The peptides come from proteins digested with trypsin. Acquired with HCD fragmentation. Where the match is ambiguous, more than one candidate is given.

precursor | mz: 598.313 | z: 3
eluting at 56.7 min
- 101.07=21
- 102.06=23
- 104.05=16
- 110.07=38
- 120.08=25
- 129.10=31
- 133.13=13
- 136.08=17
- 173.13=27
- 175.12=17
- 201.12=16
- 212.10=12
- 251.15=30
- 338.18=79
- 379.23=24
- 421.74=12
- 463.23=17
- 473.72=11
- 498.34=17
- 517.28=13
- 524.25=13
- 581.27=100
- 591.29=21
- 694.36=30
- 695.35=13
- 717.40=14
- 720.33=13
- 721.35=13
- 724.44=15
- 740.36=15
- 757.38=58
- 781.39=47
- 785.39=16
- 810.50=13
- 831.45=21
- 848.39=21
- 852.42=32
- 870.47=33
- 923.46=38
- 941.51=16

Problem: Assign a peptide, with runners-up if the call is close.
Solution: KQSELNGIAASLGADYR
Conf.: almost certain

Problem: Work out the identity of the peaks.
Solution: 101.07 [Imm-Q]; 102.06 [Imm-E]; 120.08 [b2-H2O(2+)]; 136.08 [Imm-Y]; 173.13 [SL-CO internal]; 175.12 [y1]; 201.12 [SL internal]; 338.18 [y2]; 524.25 [y4]; 581.27 [y5]; 694.36 [y6]; 740.36 [b7-NH3]; 757.38 [b7]; 781.39 [y7]; 852.42 [y8]; 870.47 [b8]; 923.46 [y9]; 941.51 [b9]

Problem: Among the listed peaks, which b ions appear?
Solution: b7, b8 and b9.

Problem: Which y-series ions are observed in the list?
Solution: y1, y2, y4, y5, y6, y7, y8 and y9.

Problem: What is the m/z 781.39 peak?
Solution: Ion y7 is the peak at m/z 781.39: the last 7 residues (SLGADYR), charge 1+.

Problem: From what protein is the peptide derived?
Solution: DNA topoisomerase 2-binding protein 1 (TOPBP1, Q92547), residues 919 to 935.